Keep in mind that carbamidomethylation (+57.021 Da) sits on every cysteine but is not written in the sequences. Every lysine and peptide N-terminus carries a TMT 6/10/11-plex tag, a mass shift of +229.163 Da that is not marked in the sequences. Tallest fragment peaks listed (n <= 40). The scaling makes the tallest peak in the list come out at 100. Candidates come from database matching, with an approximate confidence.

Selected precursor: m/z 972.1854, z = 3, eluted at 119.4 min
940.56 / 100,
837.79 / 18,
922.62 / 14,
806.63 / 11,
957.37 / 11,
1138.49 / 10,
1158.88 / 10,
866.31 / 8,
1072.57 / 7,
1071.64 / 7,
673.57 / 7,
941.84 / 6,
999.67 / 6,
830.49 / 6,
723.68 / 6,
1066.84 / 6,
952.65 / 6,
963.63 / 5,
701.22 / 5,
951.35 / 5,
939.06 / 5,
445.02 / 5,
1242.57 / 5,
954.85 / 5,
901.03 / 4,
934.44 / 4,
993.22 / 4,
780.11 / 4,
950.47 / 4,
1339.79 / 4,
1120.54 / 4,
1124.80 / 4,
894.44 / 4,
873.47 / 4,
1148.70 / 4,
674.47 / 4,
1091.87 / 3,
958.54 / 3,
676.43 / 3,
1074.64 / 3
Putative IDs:
1. KAN(deam)DITDEVLDGLNPIQTDVER, favoured, 80%
Neutral mass: 2913.534 Da
Identified fragments:
780.11  b10++
837.79  b11++
866.31  b12++
922.62  b13++
940.56  y8-NH3+
957.37  y8+ or y17++
1148.70  b17++

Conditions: The biological source of the sample is Homo sapiens. The digesting enzyme was trypsin. The fragmentation method was CID, and the measurements were made on Orbitrap Fusion Lumos. Low-resolution MS/MS; allow 0.5 m/z on fragment masses.